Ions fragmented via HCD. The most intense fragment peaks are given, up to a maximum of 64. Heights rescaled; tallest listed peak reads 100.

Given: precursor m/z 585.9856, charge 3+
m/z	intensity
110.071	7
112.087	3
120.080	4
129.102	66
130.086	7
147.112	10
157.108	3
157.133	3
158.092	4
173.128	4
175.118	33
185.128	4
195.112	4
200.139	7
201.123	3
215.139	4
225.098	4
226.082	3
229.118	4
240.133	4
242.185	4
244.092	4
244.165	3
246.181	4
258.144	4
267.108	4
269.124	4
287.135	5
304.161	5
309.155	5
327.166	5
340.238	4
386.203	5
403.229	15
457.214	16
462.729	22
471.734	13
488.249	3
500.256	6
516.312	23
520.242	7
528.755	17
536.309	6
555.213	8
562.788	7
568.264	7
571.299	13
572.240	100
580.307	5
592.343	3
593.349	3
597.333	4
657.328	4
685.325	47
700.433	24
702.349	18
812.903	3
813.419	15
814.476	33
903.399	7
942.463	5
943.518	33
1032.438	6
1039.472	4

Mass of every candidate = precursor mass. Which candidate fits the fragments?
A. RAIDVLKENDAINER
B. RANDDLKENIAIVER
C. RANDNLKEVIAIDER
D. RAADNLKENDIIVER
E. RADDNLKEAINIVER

Answer: B (RANDDLKENIAIVER).

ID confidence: 99%
Matched peaks:
y1: 175.118
y2: 304.161
y3: 403.229
y4: 516.312
y6: 700.433
y7: 814.476
y8: 943.518
y9²⁺: 536.309
b4: 457.214
b5: 572.240
b6: 685.325
b7: 813.419
b8: 942.463
b8²⁺: 471.734
b9²⁺: 528.755
y1-H2O: 157.108
y1-NH3: 158.092
y2-NH3: 287.135
y3-NH3: 386.203
b5-NH3: 555.213
b8-H2O²⁺: 462.729
b9-NH3: 1039.472
b9-NH3²⁺: 520.242
a6: 657.328
prec-NH3³⁺: 580.307
int IA-CO: 157.133
int IA: 185.128
int DL-CO: 201.123
int EN-H2O: 226.082
int DL: 229.118
int KE-H2O: 240.133
int LK: 242.185
int EN: 244.092
int KE: 258.144
Imm-R-NH3: 112.087